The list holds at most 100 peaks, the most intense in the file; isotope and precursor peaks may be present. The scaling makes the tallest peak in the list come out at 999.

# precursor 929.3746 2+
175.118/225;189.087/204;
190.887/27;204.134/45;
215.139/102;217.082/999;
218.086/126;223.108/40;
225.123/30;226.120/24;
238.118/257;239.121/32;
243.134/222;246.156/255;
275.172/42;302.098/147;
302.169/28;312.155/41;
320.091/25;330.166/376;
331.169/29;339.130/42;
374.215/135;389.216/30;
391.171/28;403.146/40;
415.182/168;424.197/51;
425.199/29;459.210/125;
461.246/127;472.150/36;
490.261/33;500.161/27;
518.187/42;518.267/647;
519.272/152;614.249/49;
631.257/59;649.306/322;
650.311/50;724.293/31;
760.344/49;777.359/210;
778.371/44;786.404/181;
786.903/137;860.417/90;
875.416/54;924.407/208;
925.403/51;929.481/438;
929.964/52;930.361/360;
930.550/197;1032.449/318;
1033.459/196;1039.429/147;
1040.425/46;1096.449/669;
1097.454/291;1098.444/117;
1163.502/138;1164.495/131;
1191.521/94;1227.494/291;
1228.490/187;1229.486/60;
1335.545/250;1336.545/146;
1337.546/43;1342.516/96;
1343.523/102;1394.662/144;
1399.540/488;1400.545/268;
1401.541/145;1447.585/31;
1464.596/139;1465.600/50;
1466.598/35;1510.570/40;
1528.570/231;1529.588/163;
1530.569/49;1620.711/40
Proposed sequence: SEIEGDMGDM[Oxidation]QMGSQAR
Certainty: confident, 99%
PTMs: oxidation on M10
Formula: C70H116N22O31S3
Precursor error: +0.4 ppm
Matched intensity: 72%
Bond coverage: 15 of 16
From protein: Protein RecA (recA, P95469)
Location: 165-181
Neutral mass: 1856.735 Da
Stretches of unproven order: S1-E2
Fragment ions: 175.12 = y1, 246.16 = y2, 374.22 = y3, 461.25 = y4, 518.27 = y5, 649.31 = y6, 777.36 = y7, 924.41 = y8, 1039.43 = y9, 1096.45 = y10, 1227.49 = y11, 614.25 = y11^2, 1342.52 = y12, 1399.54 = y13, 1528.57 = y14, 217.08 = b2, 330.17 = b3, 459.21 = b4, 631.26 = b6, 760.34 = y7-NH3, 1032.45 = y10-CH4SO, 1335.55 = y13-CH4SO, 1510.57 = y14-H2O, 312.16 = b3-H2O, 189.09 = a2, 302.17 = a3, 215.14 = internal-EI-CO, 225.12 = internal-EI-H2O, 243.13 = internal-EI, 302.10 = internal-EGD, 320.09 = internal-GDM[Oxidation], 415.18 = internal-IEGD, 218.09 = b2 isotope, 331.17 = b3 isotope, 519.27 = y5 isotope, 650.31 = y6 isotope, 925.40 = y8 isotope, 1033.46 = y10-CH4SO isotope, 1040.43 = y9 isotope, 1097.45 = y10 isotope, 1228.49 = y11 isotope, 1229.49 = y11 2nd isotope, 1336.55 = y13-CH4SO isotope, 1337.55 = y13-CH4SO 2nd isotope, 1343.52 = y12 isotope, 1400.55 = y13 isotope, 1401.54 = y13 2nd isotope

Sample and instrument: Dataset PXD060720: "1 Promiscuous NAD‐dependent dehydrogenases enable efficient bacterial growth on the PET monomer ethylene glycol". Source organism: Paracoccus denitrificans SD1. Sample details: material: cells. Digestion protease: trypsin. Fragmentation: HCD; instrument: Orbitrap Exploris 480.